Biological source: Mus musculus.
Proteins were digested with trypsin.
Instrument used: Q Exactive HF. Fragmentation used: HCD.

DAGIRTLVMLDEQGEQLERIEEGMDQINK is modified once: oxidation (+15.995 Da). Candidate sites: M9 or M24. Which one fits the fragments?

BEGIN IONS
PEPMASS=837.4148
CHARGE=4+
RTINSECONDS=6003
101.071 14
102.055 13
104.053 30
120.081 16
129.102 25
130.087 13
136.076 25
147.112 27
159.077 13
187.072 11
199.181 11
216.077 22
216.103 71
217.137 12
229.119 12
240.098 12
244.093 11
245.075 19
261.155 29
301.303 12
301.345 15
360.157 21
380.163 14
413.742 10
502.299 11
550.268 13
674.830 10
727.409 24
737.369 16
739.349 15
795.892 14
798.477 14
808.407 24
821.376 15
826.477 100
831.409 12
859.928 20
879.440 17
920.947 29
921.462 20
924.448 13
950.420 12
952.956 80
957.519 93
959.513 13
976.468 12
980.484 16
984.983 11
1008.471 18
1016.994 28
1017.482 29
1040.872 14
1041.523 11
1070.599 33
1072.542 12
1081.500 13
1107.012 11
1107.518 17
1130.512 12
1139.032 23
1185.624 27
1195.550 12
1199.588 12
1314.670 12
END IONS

Putting the modification on M24 matches y16++ at 952.956, b9 at 957.519 and b10 at 1070.599; putting it on M9 does not. The site turns out to be M24: DAGIRTLVMLDEQGEQLERIEEGM[Oxidation]DQINK.

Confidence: 99%
Peak assignments: 147.112: y1, 261.155: y2, 502.299: y4, 821.376: y7, 950.420: y8, 674.830: y11++, 739.349: y12++, 795.892: y13++, 859.928: y14++, 924.448: y15++, 952.956: y16++, 1016.994: y17++, 1081.500: y18++, 1139.032: y19++, 1195.550: y20++, 187.072: b2, 244.093: b3, 727.409: b7, 826.477: b8, 413.742: b8++, 957.519: b9, 1070.599: b10, 1185.624: b11, 1314.670: b12, 129.102: y1-H2O, 130.087: y1-NH3, 984.983: y17-CH4SO++, 1008.471: y17-NH3++, 1107.012: y19-CH4SO++, 1130.512: y19-NH3++, 159.077: a2, 798.477: a8, 229.119: internal LD, 245.075: internal DE, 360.157: internal MLD, 101.071: Imm-Q, 102.055: Imm-E, 104.053: Imm-M, 1107.518: y19-CH4SO++ isotope